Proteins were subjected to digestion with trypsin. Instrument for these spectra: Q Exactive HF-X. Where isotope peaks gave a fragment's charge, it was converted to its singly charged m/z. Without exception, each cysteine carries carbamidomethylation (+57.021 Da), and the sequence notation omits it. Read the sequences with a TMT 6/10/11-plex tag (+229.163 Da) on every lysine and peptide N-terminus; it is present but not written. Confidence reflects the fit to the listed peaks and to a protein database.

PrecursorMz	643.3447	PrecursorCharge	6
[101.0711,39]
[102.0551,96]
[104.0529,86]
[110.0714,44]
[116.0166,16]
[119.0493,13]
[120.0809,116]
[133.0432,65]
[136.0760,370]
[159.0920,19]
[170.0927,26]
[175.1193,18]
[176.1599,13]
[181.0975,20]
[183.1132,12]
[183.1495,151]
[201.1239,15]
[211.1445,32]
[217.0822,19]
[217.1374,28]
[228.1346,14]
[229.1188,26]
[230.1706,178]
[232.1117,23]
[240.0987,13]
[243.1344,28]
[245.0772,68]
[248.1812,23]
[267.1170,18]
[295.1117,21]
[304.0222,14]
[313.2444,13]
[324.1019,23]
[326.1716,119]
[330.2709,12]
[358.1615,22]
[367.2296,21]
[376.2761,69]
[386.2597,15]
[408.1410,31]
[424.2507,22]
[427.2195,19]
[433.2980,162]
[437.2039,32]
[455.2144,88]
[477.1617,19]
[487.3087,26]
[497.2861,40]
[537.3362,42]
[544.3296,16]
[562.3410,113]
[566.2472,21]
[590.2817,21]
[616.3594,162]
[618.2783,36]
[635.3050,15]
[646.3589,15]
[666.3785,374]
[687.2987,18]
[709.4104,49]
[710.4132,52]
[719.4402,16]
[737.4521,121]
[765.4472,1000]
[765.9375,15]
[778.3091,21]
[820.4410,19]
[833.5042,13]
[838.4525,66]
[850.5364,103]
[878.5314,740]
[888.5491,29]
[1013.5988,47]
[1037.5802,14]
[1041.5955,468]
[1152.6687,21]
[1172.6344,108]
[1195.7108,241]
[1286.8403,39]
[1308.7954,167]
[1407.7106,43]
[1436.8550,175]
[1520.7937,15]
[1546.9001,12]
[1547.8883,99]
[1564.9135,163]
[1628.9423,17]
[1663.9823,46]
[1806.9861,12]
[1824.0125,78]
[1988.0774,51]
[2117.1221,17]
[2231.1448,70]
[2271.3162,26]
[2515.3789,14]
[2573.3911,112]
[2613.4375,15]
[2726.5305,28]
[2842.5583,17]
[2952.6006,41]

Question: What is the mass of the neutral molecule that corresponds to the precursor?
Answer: Mass (neutral) 3854.025 Da, computed as (m/z − 1.00728) × 6.

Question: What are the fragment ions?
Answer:
- 376.2761: y1 +K
- 433.2980: y2 +G
- 562.3410: y3 +E
- 709.4104: y4 +F
- 838.4525: y5 +E
- 1195.7108: y6 +K
- 1308.7954: y7 +L
- 1436.8550: y8 +Q
- 1564.9135: y9 +Q
- 1663.9823: y10 +V
- 1824.0125: y11 +C
- 2231.1448: y14 +DEY
- 367.2296: b1 +H
- 424.2507: b2 +G
- 537.3362: b3 +L
- 666.3785: b4 +E
- 765.4472: b5 +V
- 878.5314: b6 +I
- 1041.5955: b7 +Y
- 1172.6344: b8 +M
- 544.3296: y3-H2O
- 820.4410: y5-H2O
- 710.4132: y8-NH3^2+
- 1546.9001: y9-H2O
- 1547.8883: y9-NH3
- 1806.9861: y11-NH3
- 737.4521: a5
- 850.5364: a6
- 1013.5988: a7
- 183.1495: internal-PI-CO
- 201.1239: internal-EV-CO
- 211.1445: internal-PI
- 217.0822: internal-DE-CO
- 228.1346: internal-VQ
- 229.1188: internal-EV
- 243.1344: internal-LE
- 245.0772: internal-DE
- 267.1170: internal-YM-CO
- 295.1117: internal-YM
- 324.1019: internal-YC
- 326.1716: internal-PID
- 358.1615: internal-IDE
- 408.1410: internal-DEY
- 455.2144: internal-EPID
- 487.3087: internal-KE
- 618.2783: internal-PIDEY
- 778.3091: internal-PIDEYC
- 101.0711: immonium Q
- 102.0551: immonium E
- 104.0529: immonium M
- 110.0714: immonium H
- 120.0809: immonium F
- 133.0432: immonium C(cam)
- 136.0760: immonium Y
- 230.1706: whole tag

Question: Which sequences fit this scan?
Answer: HGLEVIYMIEPIDEYCVQQLKEFEGK, probability 99%

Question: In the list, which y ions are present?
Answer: y1, y2, y3, y4, y5, y6, y7, y8, y9, y10, y11 and y14.